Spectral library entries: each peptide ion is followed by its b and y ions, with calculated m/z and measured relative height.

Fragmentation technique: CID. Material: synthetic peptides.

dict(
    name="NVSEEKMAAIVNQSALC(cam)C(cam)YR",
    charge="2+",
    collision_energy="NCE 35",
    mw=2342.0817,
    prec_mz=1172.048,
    ms2={338.182: (1, "y2"), 430.193: (2, "b4"), 498.213: (7, "y3"), 559.236: (7, "b5"), 586.803: (1, "b11++"), 658.244: (20, "y4"), 687.331: (6, "b6"), 692.329: (1, "y11++"), 751.369: (2, "b14++"), 763.366: (1, "y13++"), 771.328: (18, "y5"), 786.888: (1, "b15++"), 818.371: (21, "b7"), 828.886: (1, "y14++"), 842.365: (19, "y6"), 843.430: (9, "b16++"), 889.408: (21, "b8"), 892.934: (16, "y15++"), 923.445: (1, "b17++"), 929.397: (33, "y7"), 957.455: (14, "y16++"), 960.445: (19, "b9"), 1003.461: (1, "b18++"), 1021.976: (3, "y17++"), 1057.455: (23, "y8"), 1065.492: (23, "y18++"), 1073.530: (35, "b10"), 1115.027: (4, "y19++"), 1171.498: (1, "y9"), 1172.598: (1, "b11"), 1270.567: (100, "y10"), 1286.641: (9, "b12"), 1383.651: (69, "y11"), 1414.699: (10, "b13"), 1454.688: (56, "y12"), 1501.732: (4, "b14"), 1525.725: (59, "y13"), 1572.769: (5, "b15"), 1656.766: (40, "y14"), 1685.853: (8, "b16"), 1784.860: (5, "y15"), 1845.883: (3, "b17"), 1913.903: (2, "y16")}
)

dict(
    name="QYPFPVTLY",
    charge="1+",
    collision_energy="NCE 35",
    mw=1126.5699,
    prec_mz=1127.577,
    ms2={389.182: (1, "b3"), 396.213: (1, "y3"), 495.281: (1, "y4"), 536.250: (1, "b4"), 592.334: (40, "y5"), 633.303: (1, "b5"), 732.372: (11, "b6"), 739.403: (2, "y6"), 833.419: (8, "b7"), 836.455: (100, "y7"), 946.503: (28, "b8"), 999.519: (4, "y8")}
)

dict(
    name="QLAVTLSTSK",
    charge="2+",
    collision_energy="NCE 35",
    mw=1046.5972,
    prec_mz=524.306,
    ms2={147.113: (1, "y1"), 234.145: (1, "y2"), 242.150: (6, "b2"), 268.158: (1, "y5++"), 313.187: (4, "b3"), 318.682: (1, "y6++"), 335.193: (4, "y3"), 368.216: (7, "y7++"), 403.735: (4, "y8++"), 412.255: (3, "b4"), 422.225: (20, "y4"), 460.277: (1, "y9++"), 513.303: (1, "b5"), 535.309: (15, "y5"), 626.387: (1, "b6"), 636.356: (100, "y6"), 713.419: (1, "b7"), 735.425: (12, "y7"), 806.462: (19, "y8"), 814.467: (1, "b8"), 901.499: (1, "b9"), 919.546: (1, "y9")}
)

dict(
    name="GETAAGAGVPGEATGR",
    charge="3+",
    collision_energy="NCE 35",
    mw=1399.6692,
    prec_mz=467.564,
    ms2={167.098: (1, "y3++"), 175.119: (1, "y1"), 187.071: (5, "b2"), 232.140: (1, "y2"), 267.138: (1, "y5++"), 288.119: (3, "b3"), 333.188: (1, "y3"), 344.175: (100, "y7++"), 359.156: (6, "b4"), 393.709: (6, "y8++"), 404.225: (5, "y4"), 422.220: (14, "y9++"), 430.193: (13, "b5"), 457.738: (9, "y10++"), 486.249: (19, "y11++"), 487.215: (4, "b6"), 521.767: (15, "y12++"), 533.268: (2, "y5"), 557.286: (8, "y13++"), 558.252: (13, "b7"), 590.289: (3, "y6"), 607.810: (25, "y14++"), 615.273: (10, "b8"), 672.331: (1, "y15++"), 687.342: (32, "y7"), 714.342: (29, "b9"), 786.410: (1, "y8"), 843.432: (1, "y9"), 868.416: (1, "b11"), 914.469: (1, "y10"), 971.490: (1, "y11"), 997.458: (1, "b12")}
)

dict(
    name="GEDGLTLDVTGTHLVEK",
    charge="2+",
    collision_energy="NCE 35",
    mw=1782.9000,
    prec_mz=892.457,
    ms2={276.155: (7, "y2"), 302.098: (4, "b3"), 359.120: (3, "b4"), 375.224: (16, "y3"), 472.204: (9, "b5"), 488.308: (15, "y4"), 492.280: (5, "y9++"), 573.251: (8, "b6"), 606.335: (6, "y11++"), 625.367: (16, "y5"), 648.807: (1, "b13++"), 656.859: (8, "y12++"), 686.336: (11, "b7"), 705.349: (9, "b14++"), 713.401: (10, "y13++"), 726.414: (7, "y6"), 741.912: (43, "y14++"), 754.883: (9, "b15++"), 783.436: (42, "y7"), 799.425: (67, "y15++"), 801.362: (34, "b8"), 819.404: (22, "b16++"), 884.484: (100, "y8"), 900.431: (1, "b9"), 983.552: (37, "y9"), 1001.479: (5, "b10"), 1058.500: (3, "b11"), 1098.579: (54, "y10"), 1159.548: (7, "b12"), 1211.663: (27, "y11"), 1296.607: (10, "b13"), 1312.711: (25, "y12"), 1409.691: (13, "b14"), 1425.795: (2, "y13"), 1508.759: (26, "b15"), 1597.843: (1, "y15"), 1637.802: (15, "b16")}
)

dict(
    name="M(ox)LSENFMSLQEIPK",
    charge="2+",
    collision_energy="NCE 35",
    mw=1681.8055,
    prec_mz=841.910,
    ms2={244.166: (22, "y2"), 261.127: (10, "b2"), 348.159: (7, "b3"), 357.250: (15, "y3"), 473.257: (1, "y8++"), 477.201: (5, "b4"), 486.292: (17, "y4"), 591.244: (13, "b5"), 614.351: (47, "y5"), 668.334: (2, "y11++"), 711.850: (5, "y12++"), 727.435: (18, "y6"), 738.313: (22, "b6"), 768.392: (3, "y13++"), 814.467: (100, "y7"), 869.353: (14, "b7"), 945.507: (71, "y8"), 956.385: (6, "b8"), 1069.469: (14, "b9"), 1092.576: (43, "y9"), 1197.528: (13, "b10"), 1206.619: (45, "y10"), 1326.570: (21, "b11"), 1335.661: (22, "y11"), 1422.693: (78, "y12"), 1439.655: (91, "b12"), 1535.777: (2, "y13"), 1536.707: (2, "b13")}
)